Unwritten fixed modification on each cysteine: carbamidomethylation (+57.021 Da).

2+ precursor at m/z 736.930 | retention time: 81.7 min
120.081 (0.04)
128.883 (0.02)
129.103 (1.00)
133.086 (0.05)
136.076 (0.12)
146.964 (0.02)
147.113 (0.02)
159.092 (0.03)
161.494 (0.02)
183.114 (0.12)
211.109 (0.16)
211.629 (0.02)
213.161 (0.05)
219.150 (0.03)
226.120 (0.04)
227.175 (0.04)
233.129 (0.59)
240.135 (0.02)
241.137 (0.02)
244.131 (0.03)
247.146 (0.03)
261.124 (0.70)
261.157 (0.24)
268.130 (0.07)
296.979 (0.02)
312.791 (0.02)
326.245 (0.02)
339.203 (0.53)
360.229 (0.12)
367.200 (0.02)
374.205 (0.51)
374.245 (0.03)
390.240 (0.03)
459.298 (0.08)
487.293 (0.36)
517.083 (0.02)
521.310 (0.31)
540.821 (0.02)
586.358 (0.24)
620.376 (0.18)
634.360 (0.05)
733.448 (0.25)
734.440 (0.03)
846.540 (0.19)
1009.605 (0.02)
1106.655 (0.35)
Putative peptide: [Gln->pyro-Glu]-QVGVPYIIVFLNK, high
Modified residues: cyclisation to pyroglutamate on the N-terminus
Calculated monoisotopic mass: 1471.8439 Da
Matched intensity: 72%
Residues the ladder does not order: Q1-V2
Labelled peaks: 147.113 [y_1+], 261.157 [y_2+], 374.245 [y_3+], 521.310 [y_4+], 620.376 [y_5+], 733.448 [y_6+], 846.540 [y_7+], 1009.605 [y_8+], 1106.655 [y_9+], 211.109 [b_2+], 268.130 [b_3+], 367.200 [b_4+], 129.103 [y_1-H2O+], 244.131 [y_2-NH3+], 183.114 [a_2+], 240.135 [a_3+], 339.203 [a_4+], 326.245 [IIV internal], 360.229 [IVF internal], 374.205 [PYI internal], 390.240 [YII internal], 487.293 [PYII internal], 586.358 [PYIIV internal], 120.081 [immonium F], 136.076 [immonium Y]

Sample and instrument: Digestion: trypsin.